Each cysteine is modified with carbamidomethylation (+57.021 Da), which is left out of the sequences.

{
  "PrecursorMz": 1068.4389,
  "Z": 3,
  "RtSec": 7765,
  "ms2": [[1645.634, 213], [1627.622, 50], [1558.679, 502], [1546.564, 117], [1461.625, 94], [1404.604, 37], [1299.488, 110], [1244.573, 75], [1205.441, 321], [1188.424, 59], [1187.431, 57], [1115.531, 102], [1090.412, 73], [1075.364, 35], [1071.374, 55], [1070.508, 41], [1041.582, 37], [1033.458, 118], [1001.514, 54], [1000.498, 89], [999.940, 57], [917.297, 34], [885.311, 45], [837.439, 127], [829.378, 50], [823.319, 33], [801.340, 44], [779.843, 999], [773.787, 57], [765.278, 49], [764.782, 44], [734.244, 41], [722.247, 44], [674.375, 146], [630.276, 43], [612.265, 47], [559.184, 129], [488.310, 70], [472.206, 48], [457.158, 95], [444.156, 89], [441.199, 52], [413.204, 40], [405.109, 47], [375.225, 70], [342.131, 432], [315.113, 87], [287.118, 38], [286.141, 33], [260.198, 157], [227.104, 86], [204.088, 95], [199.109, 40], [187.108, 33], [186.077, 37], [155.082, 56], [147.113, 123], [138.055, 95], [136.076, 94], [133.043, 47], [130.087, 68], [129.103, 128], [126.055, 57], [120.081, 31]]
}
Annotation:
m/z 147.113: y1 +K
m/z 260.198: y2 +L
m/z 375.225: y3 +D
m/z 488.310: y4 +L
m/z 674.375: y6 +GE
m/z 837.439: y7 +Y
m/z 1000.498: y8 +Y
m/z 1115.531: y9 +D
m/z 1244.573: y10 +E
m/z 1404.604: y11 +C
m/z 1461.625: y12 +G
m/z 1558.679: y13 +P
m/z 779.843: y13^2
m/z 829.378: y14^2 +V
m/z 999.940: y17^2 +PED
m/z 286.141: b3 +IGD
m/z 472.206: b5 +AD
m/z 630.276: b7 +GT
m/z 801.340: b9 +GN
m/z 1090.412: b11 +CE
m/z 1205.441: b12 +D
m/z 1546.564: b15 +PED
m/z 1645.634: b16 +V
m/z 129.103: y1-H2O
m/z 130.087: y1-NH3
m/z 612.265: b7-H2O
m/z 1187.431: b12-H2O
m/z 1188.424: b12-NH3
m/z 1627.622: b16-H2O
m/z 155.082: internal-PG
m/z 199.109: internal-PE-CO
m/z 227.104: internal-PE
m/z 315.113: internal-PGC
m/z 342.131: internal-EDP
m/z 405.109: internal-CED
m/z 441.199: internal-PEDV
m/z 444.156: internal-PGCE
m/z 457.158: internal-DPED
m/z 559.184: internal-PGCED
m/z 722.247: internal-PGCEDY
m/z 133.043: imm. C(cam)
m/z 136.076: imm. Y
Best candidate: IGDADGTGNCEDPEDVPGCEDYYGELDLK
Match probability: 0.99
Chemical formula: C132H195N33O56S2
Theoretical neutral mass: 3202.2867 Da
Precursor error: +2.6 ppm
Explained intensity: 82%
Protein's organism: Bombyx mori
Neutral mass: 3202.295 Da

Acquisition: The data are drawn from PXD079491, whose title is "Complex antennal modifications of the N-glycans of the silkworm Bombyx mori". Sample species: Bombyx mori. Experimental condition: extract: HILIC glycopeptide enrichment, trypsin in-solution digest. Protein cleavage by trypsin. Tandem mass spectra were obtained on Q Exactive HF by means of HCD fragmentation.